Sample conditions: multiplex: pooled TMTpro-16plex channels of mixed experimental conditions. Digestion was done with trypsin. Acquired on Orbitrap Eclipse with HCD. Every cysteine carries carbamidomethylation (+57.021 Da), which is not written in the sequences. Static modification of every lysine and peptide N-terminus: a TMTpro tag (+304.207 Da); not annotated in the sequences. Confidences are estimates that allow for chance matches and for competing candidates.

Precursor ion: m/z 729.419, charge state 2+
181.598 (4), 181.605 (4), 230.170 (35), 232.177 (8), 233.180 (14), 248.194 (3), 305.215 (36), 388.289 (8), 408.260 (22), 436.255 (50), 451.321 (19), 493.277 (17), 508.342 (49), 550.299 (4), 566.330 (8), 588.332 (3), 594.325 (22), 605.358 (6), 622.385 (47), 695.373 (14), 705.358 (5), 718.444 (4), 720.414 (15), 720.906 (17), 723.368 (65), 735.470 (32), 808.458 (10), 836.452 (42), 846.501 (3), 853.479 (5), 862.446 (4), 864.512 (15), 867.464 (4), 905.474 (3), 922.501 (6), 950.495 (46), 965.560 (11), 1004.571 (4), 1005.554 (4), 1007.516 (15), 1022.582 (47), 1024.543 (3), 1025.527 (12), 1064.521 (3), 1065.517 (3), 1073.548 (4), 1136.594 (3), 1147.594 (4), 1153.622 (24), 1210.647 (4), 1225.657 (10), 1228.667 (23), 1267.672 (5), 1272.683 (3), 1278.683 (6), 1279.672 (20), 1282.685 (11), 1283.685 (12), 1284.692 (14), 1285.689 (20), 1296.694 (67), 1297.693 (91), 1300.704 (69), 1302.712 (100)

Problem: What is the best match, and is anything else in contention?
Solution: MGTELNGK (prob. 99%)

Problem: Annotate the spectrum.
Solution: 305.215 intact tag, 408.260 a1, 436.255 b1, 451.321 y1, 493.277 b2, 508.342 y2, 566.330 a3, 594.325 b3, 605.358 y3-NH3, 622.385 y3, 695.373 a4, 705.358 b4-H2O, 718.444 y4-NH3, 720.414 precursor-H2O++, 720.906 precursor-NH3++, 723.368 b4, 735.470 y4, 808.458 a5, 836.452 b5, 846.501 y5-H2O, 864.512 y5, 922.501 a6, 950.495 b6, 965.560 y6, 1004.571 y7-H2O, 1005.554 y7-NH3, 1007.516 b7, 1022.582 y7

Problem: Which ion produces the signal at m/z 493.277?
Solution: m/z 493.277, ion b2, the first 2 residues (MG), charge 1+.

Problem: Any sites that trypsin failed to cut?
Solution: There are none.

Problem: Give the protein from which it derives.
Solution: D-3-phosphoglycerate dehydrogenase (Phgdh, Q61753), residues 139 to 146; it is shared, with other genes numbering 1.

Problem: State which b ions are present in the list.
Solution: b1, b2, b3, b4, b5, b6 and b7.